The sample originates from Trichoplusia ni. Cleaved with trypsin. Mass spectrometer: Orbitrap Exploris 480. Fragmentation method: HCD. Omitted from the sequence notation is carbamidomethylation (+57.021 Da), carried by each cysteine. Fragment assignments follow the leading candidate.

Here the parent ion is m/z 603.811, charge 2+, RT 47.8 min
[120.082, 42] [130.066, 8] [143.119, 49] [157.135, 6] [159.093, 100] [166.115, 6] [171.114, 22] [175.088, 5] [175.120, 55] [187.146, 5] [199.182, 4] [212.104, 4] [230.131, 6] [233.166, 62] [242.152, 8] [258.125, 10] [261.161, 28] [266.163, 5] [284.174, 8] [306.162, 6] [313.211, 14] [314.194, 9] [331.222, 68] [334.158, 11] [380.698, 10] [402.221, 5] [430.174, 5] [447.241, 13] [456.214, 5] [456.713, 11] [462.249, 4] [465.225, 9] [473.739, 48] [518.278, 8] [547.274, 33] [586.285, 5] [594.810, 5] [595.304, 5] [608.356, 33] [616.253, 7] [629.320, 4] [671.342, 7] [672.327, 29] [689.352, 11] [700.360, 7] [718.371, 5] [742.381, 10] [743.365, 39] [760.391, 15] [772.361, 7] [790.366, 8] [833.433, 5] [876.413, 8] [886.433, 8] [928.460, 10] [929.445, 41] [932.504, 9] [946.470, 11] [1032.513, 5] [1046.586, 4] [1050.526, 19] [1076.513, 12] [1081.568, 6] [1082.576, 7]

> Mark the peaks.
175.12 = y(1) +R, 331.22 = y(2) +R, 689.35 = y(5) +GWD, 760.39 = y(6) +A, 380.70 = y(6)^2+, 946.47 = y(7) +W, 473.74 = y(7)^2+, 547.27 = y(8)^2+ +F, 261.16 = b(2) +LF, 447.24 = b(3) +W, 518.28 = b(4) +A, 876.41 = b(7) +GWD, 1032.51 = b(8) +R, 313.21 = y(2)-H2O, 314.19 = y(2)-NH3, 671.34 = y(5)-H2O, 672.33 = y(5)-NH3, 742.38 = y(6)-H2O, 928.46 = y(7)-H2O, 929.45 = y(7)-NH3, 465.23 = y(7)-NH3^2+, 1076.51 = y(8)-NH3, 743.37 = b(6)-H2O, 233.17 = a(2), 594.81 = parent-H2O^2+, 595.30 = parent-NH3^2+, 230.13 = internal WA-CO, 258.13 = internal WA, 306.16 = internal FW-CO, 334.16 = internal FW, 430.17 = internal AGWD, 120.08 = imm. F, 159.09 = imm. W

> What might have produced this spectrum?
1. LFWAGWDRR - 0.99

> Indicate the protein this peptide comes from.
Lysyl endopeptidase (Q7M135, Lysobacter enzymogenes), residues 129 to 137; number of other genes with the same peptide: 1.